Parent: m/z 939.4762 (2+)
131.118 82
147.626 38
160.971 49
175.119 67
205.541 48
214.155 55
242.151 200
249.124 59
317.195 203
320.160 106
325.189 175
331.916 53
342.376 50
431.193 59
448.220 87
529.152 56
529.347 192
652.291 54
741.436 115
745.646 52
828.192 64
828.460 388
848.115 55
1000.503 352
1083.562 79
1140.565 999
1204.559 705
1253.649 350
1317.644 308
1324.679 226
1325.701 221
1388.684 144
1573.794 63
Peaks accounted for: y1 +R 175.119 | y3 +AA 317.195 | y5 +LV 529.347 | y7 +PD 741.436 | y8 +S 828.460 | y10 +GD 1000.503 | y12 +GM[+15.9949] 1204.559 | y13 +I 1317.644 | y14 +A 1388.684 | b2 +IQ 242.151 | y12-CH4SO 1140.565 | y13-CH4SO 1253.649 | y14-CH4SO 1324.679 | b3-H2O 325.189 | a2 214.155 | int. TF 249.124 | int. TFA 320.160 | int. QTFA 448.220
Best candidate: IQTFAIGM[+15.9949]GDSPDLVAAR 99%
Modified residues: oxidation on M8
Molecular formula: C81H132N22O27S
Mass error: +1.4 ppm
Matched intensity: 82%
Bond coverage: 10 of 17
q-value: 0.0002
Protein's organism: Trichoplusia ni
Stretches of unproven order: I1-Q2, T3-F4, G7-M8, G9-D10, P12-D13, L14-V15

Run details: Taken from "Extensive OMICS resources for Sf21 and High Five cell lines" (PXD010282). Organisms in this study: Spodoptera frugiperda and Trichoplusia ni. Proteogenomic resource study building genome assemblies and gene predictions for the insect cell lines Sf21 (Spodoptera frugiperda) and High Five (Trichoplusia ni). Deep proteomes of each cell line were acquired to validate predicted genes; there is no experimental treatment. The sample: strain: High Five; material: cells; extract: tryptic peptides, high pH reversed-phase prefractionated; method: MaxQuant Andromeda peak list, HCD FTMS. Peptides were produced with trypsin as the protease. These are deconvoluted peaks, so an ion of higher charge, the precursor included, can appear at its 1+ m/z.